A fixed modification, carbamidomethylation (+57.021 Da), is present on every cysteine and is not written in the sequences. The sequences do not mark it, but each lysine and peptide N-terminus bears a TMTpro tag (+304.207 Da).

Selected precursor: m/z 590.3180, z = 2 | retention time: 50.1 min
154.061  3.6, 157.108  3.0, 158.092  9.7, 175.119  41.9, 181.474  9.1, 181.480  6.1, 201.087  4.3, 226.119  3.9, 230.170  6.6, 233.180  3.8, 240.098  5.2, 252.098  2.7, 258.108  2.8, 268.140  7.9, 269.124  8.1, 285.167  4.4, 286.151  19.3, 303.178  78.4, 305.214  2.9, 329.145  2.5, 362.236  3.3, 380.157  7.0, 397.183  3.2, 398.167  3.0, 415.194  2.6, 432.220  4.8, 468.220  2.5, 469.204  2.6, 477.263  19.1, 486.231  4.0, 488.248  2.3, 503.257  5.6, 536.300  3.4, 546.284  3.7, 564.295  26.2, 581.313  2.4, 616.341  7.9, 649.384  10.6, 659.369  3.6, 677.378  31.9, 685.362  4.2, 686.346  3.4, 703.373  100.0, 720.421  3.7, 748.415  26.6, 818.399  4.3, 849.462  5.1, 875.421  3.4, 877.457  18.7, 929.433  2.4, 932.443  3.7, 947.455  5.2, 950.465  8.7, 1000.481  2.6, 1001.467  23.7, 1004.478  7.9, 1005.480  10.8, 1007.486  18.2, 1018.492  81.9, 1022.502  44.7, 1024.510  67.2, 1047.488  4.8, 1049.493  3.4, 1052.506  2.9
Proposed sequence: GN[+0.9840]SLAEQR
P(correct): 99%
Mods: deamidation on N2 | Bonds covered: 7 of 7 | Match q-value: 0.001 | Order taken from the database: none
Annotation: 175.119 y1, 303.178 y2, 432.220 y3, 503.257 y4, 616.341 y5, 703.373 y6, 818.399 y7, 362.236 b1, 477.263 b2, 564.295 b3, 677.378 b4, 748.415 b5, 877.457 b6, 157.108 y1-H2O, 158.092 y1-NH3, 285.167 y2-H2O, 286.151 y2-NH3, 415.194 y3-NH3, 486.231 y4-NH3, 685.362 y6-H2O, 686.346 y6-NH3, 546.284 b3-H2O, 659.369 b4-H2O, 536.300 a3, 649.384 a4, 720.421 a5, 849.462 a6, 581.313 prec-H2O²⁺, 201.087 internal AE, 240.098 internal EQ-H2O, 258.108 internal EQ, 329.145 internal AEQ, 305.214 intact tag

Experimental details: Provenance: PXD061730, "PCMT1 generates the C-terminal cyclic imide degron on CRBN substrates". Species in the dataset: Homo sapiens and Mus musculus. The sample: run type: fraction series; material: hippocampus; tmt channels: wild type and Crbn knockout mice (4 each); fraction: 4. Enzyme used for proteolysis: trypsin. Note that the data were acquired on Orbitrap Eclipse with HCD fragmentation.